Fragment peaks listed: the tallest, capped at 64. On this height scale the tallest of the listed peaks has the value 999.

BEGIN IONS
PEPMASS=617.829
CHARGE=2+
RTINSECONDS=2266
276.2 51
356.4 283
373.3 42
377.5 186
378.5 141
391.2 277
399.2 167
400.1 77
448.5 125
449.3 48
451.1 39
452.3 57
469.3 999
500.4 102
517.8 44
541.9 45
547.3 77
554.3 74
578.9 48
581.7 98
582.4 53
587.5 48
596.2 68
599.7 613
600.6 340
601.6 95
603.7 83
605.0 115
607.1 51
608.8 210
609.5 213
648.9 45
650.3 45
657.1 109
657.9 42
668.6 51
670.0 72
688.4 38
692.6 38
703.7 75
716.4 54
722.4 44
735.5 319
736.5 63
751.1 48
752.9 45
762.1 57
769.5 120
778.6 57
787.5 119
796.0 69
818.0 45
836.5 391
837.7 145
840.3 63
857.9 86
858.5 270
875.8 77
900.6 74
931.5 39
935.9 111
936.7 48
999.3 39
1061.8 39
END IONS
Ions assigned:
- y2, 276.2
- y3, 377.5
- y4, 448.5
- y5, 547.3
- y7, 735.5
- y8, 836.5
- b4, 399.2
- b5, 500.4
- b6, 587.5
- b7, 688.4
- b8, 787.5
- b9, 858.5
- b8-H2O, 769.5
- precursor-H2O++, 608.8
- y4 13C, 449.3
- y7 13C, 736.5
- y8 13C, 837.7
Possible sequences: {"GLEVTSTVATEK": "confident, 99%"}
Modified residues: none; Theoretical neutral mass: 1233.6452 Da; Matched intensity: 32%; Protein match: Pleckstrin homology domain-containing family G member 4B (PLEKHG4B, Q96PX9); Location: 1110-1121; Observed mass: 1233.643 Da; Order not shown by the fragments: G1-V4, E11-K12

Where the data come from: The biological material was derived from Homo sapiens. Sample conditions: strain: PC-3; material: cells; health: lung adenocarcinoma. Digestion enzyme: trypsin. MS2 spectra: CID, acquired on LTQ Orbitrap. Expect fragment mass errors of up to 0.5 m/z.